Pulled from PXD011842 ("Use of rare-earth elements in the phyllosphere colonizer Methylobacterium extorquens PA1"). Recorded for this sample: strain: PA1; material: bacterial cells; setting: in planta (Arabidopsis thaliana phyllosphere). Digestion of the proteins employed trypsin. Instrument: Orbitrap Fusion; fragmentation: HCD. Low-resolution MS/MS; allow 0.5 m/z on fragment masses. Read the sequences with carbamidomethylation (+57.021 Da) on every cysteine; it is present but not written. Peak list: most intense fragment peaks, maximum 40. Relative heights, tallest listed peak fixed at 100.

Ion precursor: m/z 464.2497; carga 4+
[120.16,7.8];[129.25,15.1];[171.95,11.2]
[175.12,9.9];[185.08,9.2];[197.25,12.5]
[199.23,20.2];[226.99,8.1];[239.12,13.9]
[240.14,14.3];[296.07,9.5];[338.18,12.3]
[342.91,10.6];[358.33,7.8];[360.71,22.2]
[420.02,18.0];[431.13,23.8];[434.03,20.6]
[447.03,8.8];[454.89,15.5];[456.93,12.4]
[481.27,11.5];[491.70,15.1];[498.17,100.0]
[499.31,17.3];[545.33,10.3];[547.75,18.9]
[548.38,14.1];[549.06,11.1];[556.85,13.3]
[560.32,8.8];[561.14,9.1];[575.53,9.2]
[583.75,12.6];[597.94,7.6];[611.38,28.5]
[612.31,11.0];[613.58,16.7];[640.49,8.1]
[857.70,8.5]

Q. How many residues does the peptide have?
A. Peptide length = 15 residues.

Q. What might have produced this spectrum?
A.
1. QKFGKPVVIDMLCYR: confident

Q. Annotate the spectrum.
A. y1 175.12 | y2 338.18 | y3 498.17 | y4 611.38 | b2²⁺ 129.25 | b10²⁺ 556.85 | y3-NH3 481.27 | b2-H2O 239.12 | b2-NH3 240.14 | b11-H2O²⁺ 613.58 | imm(F) 120.16 | y4+i 612.31

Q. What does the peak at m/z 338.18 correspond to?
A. mz=338.18; ion=y2; description=the last 2 residues (YR), charge 1+